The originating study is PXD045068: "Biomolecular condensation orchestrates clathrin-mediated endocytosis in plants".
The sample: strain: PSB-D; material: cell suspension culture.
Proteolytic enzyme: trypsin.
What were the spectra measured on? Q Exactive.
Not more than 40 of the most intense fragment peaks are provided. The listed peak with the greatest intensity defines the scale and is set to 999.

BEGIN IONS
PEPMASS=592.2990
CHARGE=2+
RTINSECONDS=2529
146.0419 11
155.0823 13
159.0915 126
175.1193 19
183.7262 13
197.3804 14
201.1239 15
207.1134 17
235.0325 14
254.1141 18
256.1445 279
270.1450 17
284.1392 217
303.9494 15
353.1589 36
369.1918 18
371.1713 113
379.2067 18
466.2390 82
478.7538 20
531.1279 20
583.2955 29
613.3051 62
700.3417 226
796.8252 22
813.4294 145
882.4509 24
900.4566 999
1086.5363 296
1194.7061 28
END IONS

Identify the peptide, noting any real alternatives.
PWSLSFSFGR - 99%

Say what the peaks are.
175.1193  y1
379.2067  y3
466.2390  y4
613.3051  y5
700.3417  y6
813.4294  y7
900.4566  y8
1086.5363  y9
284.1392  b2
371.1713  b3
882.4509  y8-H2O
353.1589  b3-H2O
256.1445  a2
583.2955  parent-H2O++
201.1239  internal SL
159.0915  W immonium